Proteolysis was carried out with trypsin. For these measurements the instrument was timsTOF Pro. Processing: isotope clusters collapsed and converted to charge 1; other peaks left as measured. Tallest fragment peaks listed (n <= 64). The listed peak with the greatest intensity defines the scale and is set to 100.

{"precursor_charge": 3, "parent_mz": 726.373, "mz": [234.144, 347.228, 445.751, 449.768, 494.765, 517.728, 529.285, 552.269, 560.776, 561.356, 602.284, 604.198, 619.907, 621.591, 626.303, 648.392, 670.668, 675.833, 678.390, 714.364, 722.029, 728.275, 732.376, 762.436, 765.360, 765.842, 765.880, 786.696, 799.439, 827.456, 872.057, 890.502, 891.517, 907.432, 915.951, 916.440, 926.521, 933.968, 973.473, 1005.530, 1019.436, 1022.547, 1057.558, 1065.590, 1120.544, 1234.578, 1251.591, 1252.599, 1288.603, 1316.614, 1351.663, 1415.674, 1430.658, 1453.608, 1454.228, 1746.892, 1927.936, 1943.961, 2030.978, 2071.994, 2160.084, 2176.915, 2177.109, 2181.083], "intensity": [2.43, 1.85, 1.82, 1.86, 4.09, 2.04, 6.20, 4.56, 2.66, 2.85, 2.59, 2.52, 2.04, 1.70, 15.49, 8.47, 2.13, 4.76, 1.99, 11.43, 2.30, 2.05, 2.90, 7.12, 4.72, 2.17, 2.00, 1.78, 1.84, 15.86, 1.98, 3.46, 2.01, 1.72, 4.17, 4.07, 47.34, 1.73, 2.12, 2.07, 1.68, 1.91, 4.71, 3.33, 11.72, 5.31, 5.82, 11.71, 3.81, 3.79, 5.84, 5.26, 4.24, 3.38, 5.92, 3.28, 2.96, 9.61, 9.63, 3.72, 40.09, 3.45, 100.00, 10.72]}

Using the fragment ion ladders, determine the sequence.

Taking the precursor at m/z 726.373 with its charge of 3+, we get a neutral mass of 2176.097 Da.

From a start of water plus a proton (19.018), the y ions read from the C-terminal end:
y2 234.144: +215.126 = possibly K + S
y3 347.228: +113.084 = L/I
y? 561.356: +214.128 = possibly L/I + T
y? 648.392: +87.036 = S
y? 762.436: +114.044 = N
y? 890.502: +128.066 = Q
y? 1005.530: +115.028 = D
y? 1120.544: +115.014 = D
y? 1251.591: +131.047 = M
Last y -> MH+ (whole peptide): 925.51 = a gap that this step does not resolve

The b-ion series, read from the N-terminus, with a start of 1.007 (one proton):
b? 714.364: +713.357 = a gap that this step does not resolve
b? 827.456: +113.092 = L/I
b? 926.521: +99.065 = V
b? 1057.558: +131.037 = M
b? 1415.674: +358.116 = a gap that this step does not resolve
b? 1943.961: +528.287 = a gap that this step does not resolve
b? 2030.978: +87.017 = S
What remains between the final b ion and the whole peptide (MH+, less water)? 128.12 = K

Putting the steps together: (713.357 Da)LVMDDQNS(214.128 Da)LSK. This is not a full sequence. Leu and Ile weigh the same, so both are written L.

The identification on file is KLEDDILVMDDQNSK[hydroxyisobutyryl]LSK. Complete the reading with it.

KLEDDI weighs 713.360, for the gap of 713.357.
K[hydroxyisobutyryl] weighs 214.132, for the gap of 214.128.
Calculated mass 2176.093 Da; observed 2176.097 Da.

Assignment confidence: 0.90
Marked peaks:
- 234.144: y2
- 347.228: y3
- 561.356: y4
- 648.392: y5
- 762.436: y6
- 890.502: y7
- 445.751: y7²⁺
- 1005.530: y8
- 1120.544: y9
- 560.776: y9²⁺
- 1251.591: y10
- 626.303: y10²⁺
- 675.833: y11²⁺
- 732.376: y12²⁺
- 714.364: b6
- 827.456: b7
- 926.521: b8
- 1057.558: b9
- 529.285: b9²⁺
- 1415.674: b12
- 765.360: b13²⁺
- 915.951: b15²⁺
- 1943.961: b16
- 2030.978: b17
- 552.269: y9-NH3²⁺
- 1234.578: y10-NH3
- 907.432: b15-NH3²⁺
- 2177.109: p